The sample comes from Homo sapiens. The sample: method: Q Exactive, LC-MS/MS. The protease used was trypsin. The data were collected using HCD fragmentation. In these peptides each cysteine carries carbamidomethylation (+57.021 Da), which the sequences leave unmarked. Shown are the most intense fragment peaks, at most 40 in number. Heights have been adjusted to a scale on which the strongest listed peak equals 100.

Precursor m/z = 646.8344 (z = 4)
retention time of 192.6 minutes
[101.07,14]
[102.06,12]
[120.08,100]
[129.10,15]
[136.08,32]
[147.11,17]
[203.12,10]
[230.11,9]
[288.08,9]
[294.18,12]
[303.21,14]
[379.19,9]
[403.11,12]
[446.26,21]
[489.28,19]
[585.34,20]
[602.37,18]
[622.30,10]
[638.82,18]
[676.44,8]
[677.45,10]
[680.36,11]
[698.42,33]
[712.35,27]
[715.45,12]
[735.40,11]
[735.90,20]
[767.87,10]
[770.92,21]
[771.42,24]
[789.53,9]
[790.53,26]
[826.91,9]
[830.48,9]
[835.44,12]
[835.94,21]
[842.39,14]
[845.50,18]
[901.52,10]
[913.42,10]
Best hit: TDRVILFSTQFMDEADILADRK [firm]
Chemical formula: C113H182N30O37S; Mass error: +3.2 ppm; Share of listed intensity explained: 55%; Bond coverage: 13 of 21; Protein: ABC-type organic anion transporter ABCA8 (ABCA8, O94911); Location: 664-685; Species: Homo sapiens
Peak identities: y1 (147.11), y2 (303.21), y4 (489.28), y5 (602.37), y6 (715.45), y7 (830.48), y8 (901.52), y11++ (638.82), y12++ (712.35), y14++ (826.91), b5 (585.34), b6 (698.42), b7 (845.50), y1-H2O (129.10), y13-NH3++ (767.87), internal-TQ (230.11), immonium Q (101.07), immonium E (102.06), immonium F (120.08)